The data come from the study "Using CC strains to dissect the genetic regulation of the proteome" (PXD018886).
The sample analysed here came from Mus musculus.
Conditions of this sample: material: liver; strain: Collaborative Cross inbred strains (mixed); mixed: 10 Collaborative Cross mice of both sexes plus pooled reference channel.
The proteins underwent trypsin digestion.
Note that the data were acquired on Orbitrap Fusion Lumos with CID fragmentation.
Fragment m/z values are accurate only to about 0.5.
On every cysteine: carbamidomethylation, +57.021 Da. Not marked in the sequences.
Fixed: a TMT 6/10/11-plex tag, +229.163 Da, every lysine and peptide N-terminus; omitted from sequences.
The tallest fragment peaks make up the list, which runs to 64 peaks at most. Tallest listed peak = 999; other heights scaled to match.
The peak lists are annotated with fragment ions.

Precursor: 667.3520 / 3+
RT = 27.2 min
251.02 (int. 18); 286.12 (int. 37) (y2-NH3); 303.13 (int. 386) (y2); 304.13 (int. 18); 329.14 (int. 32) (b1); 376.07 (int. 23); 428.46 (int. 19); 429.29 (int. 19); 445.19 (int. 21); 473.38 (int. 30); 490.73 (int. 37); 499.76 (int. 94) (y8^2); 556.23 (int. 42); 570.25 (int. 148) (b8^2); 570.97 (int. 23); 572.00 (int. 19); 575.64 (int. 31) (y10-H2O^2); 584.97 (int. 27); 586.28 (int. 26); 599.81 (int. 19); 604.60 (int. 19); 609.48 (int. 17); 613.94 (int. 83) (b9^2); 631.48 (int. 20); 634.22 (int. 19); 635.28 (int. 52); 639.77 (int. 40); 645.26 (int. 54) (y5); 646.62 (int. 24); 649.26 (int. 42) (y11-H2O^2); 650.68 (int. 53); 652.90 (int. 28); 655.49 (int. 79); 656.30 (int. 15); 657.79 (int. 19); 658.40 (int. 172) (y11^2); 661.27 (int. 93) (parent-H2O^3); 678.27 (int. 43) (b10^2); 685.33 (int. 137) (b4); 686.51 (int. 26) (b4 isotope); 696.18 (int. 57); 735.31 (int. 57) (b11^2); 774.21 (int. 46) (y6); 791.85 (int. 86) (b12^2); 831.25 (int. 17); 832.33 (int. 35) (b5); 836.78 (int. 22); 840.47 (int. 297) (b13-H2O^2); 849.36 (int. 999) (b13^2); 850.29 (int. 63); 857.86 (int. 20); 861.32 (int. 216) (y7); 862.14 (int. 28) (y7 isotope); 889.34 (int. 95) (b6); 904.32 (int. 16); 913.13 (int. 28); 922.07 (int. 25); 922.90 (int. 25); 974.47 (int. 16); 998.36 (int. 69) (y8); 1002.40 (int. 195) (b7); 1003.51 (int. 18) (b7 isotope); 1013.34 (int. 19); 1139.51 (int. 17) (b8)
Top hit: VVQEFGLHSENLDQR
Confidence: 0.99
Competing matches: -
PTMs: only the fixed ones
Calculated monoisotopic mass: 1999.0326 Da
Precursor mass error: +0.8 ppm
Cleavages seen: 11 of 14